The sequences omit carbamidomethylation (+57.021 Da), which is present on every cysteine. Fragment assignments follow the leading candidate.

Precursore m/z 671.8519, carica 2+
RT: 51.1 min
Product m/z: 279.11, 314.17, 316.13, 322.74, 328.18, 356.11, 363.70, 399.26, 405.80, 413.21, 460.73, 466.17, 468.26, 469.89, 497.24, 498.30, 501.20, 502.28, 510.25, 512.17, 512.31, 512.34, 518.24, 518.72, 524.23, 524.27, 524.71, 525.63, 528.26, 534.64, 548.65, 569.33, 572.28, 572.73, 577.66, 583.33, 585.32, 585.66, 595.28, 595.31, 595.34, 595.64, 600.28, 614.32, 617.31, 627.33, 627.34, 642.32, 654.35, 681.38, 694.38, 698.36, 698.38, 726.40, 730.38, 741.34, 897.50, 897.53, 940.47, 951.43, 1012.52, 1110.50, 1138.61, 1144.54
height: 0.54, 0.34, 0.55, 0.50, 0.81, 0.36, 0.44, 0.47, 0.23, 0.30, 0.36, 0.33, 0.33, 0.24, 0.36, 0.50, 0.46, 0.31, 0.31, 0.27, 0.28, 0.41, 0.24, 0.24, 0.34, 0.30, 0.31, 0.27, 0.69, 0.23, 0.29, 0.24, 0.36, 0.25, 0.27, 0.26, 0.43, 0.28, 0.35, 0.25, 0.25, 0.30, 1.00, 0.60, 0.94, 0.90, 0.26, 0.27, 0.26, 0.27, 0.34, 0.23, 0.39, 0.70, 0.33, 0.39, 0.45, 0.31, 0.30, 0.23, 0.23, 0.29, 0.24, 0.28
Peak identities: y4 at 518.24; y5 +V at 617.31; b3 +VVD at 314.17; b5 +LA at 498.30; b7 +DI at 726.40; b11 at 1138.61; y2-NH3 at 316.13; y4-NH3 at 501.20; y5-NH3 at 600.28; y9-NH3 at 1012.52; b6-H2O at 595.31; internal-VANQ at 413.21
Call: VVDLADIVANQW
Certainty: 99%
Elemental formula: C61H95N15O19; Calculated monoisotopic mass: 1341.6929 Da; Error: -2.7 ppm; Matched intensity: 24%; Bond coverage: 5 of 11; Measured neutral mass: 1341.689 Da; Peptide ends: one end was not made by the enzyme; Order not fixed by the main ion series: V1-D3, L4-A5, D6-I7, A9-Q11

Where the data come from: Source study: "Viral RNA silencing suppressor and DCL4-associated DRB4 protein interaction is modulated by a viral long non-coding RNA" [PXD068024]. The sample derives from Nicotiana benthamiana. Sample details: material: leaf; treatment: TurboID-EYFP-p14 (bait); extract: streptavidin enrichment of biotinylated proteins; dose: 200 µM biotin; time: 40 h post-infiltration plus 6 h biotin; method: timsTOF Pro 2, DDA. Digestion protease: trypsin.